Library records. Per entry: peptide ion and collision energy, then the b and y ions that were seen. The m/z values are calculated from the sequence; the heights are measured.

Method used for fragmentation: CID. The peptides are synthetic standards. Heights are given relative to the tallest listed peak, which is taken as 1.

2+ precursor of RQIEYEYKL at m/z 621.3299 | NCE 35
	260.197 : 0.14 = y2
	398.251 : 0.04 = b3
	423.260 : 0.31 = y3
	491.735 : 0.03 = b7(2+)
	527.294 : 0.17 = b4
	543.279 : 0.01 = y8(2+)
	552.303 : 0.03 = y4
	555.783 : 0.09 = b8(2+)
	690.357 : 0.11 = b5
	715.366 : 0.05 = y5
	819.400 : 0.91 = b6
	844.409 : 0.02 = y6
	982.463 : 1.00 = b7
	1110.558 : 0.07 = b8

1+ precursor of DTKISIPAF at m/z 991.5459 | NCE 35
	334.176 : 0.03 = y3
	345.177 : 0.02 = b3
	447.260 : 0.02 = y4
	458.261 : 0.10 = b4
	545.293 : 0.10 = b5
	658.377 : 1.00 = b6
	755.430 : 0.01 = b7
	775.471 : 0.02 = y7
	826.467 : 0.08 = b8
	876.519 : 0.12 = y8

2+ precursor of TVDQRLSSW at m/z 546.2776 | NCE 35
	201.123 : 0.23 = b2
	205.097 : 0.25 = y1
	292.129 : 0.31 = y2
	316.150 : 0.08 = b3
	379.161 : 0.08 = y3
	444.209 : 0.08 = b4
	446.220 : 0.13 = y7(2+)
	492.245 : 0.09 = y4
	495.754 : 0.04 = y8(2+)
	600.310 : 0.14 = b5
	648.346 : 0.08 = y5
	713.394 : 0.24 = b6
	776.405 : 0.12 = y6
	800.426 : 0.43 = b7
	887.458 : 0.38 = b8
	891.432 : 1.00 = y7

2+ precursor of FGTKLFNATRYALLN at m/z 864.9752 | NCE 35
	434.240 : 0.02 = b4
	547.324 : 0.06 = b5
	568.814 : 0.01 = b10(2+)
	593.329 : 0.02 = y5
	650.346 : 0.02 = b11(2+)
	685.864 : 0.19 = b12(2+)
	694.392 : 0.05 = b6
	712.406 : 0.02 = y12(2+)
	742.406 : 0.64 = b13(2+)
	749.430 : 0.03 = y6
	791.441 : 0.08 = y14(2+)
	798.948 : 1.00 = b14(2+)
	808.435 : 0.04 = b7
	850.478 : 0.03 = y7
	879.472 : 0.02 = b8
	921.515 : 0.04 = y8
	980.520 : 0.01 = b9
	1035.558 : 0.07 = y9
	1136.621 : 0.06 = b10
	1182.627 : 0.10 = y10
	1295.711 : 0.05 = y11
	1299.684 : 0.03 = b11
	1370.722 : 0.05 = b12
	1483.806 : 0.03 = b13